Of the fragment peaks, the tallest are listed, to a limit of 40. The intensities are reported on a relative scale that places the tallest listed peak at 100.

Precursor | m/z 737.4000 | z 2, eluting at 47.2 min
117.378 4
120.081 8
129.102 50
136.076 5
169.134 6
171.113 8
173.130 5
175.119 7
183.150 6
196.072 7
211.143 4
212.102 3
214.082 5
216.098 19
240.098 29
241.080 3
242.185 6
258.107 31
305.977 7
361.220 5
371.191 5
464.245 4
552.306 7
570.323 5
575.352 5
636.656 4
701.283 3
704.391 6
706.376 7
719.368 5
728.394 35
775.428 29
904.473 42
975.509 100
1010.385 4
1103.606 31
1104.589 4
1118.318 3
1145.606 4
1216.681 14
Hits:
1) (+42.01)-TNLKAEAETLVSR: 0.85
2) another sequence or form: 0.15
Modified residues: acetylation on the N-terminus | Formula: C62H108N18O23 | Precursor error: +1.3 ppm | Backbone bonds with an ion: 9 of 12 | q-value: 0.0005 | Protein's organism: Homo sapiens | Measured neutral mass: 1472.785 Da
Ions assigned:
y1 175.119
b2-H2O 240.098
b2-NH3 241.080
int(LK) 242.185
b2 258.107
y3 361.220
b3 371.191
y10++ 552.306
b5 570.323
y5 575.352
y6 704.391
precursor-H2O++ 728.394
y7 775.428
y8 904.473
y9 975.509
y10 1103.606
y11 1216.681

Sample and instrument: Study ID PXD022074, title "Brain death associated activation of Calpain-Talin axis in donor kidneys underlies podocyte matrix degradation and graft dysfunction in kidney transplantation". Material from Homo sapiens was analysed. Conditions of this sample: run type: fraction series; material: kidney cortex biopsy, pooled; fraction: gel slice 12. Protease for the digest: trypsin. Spectra were acquired on Q Exactive HF.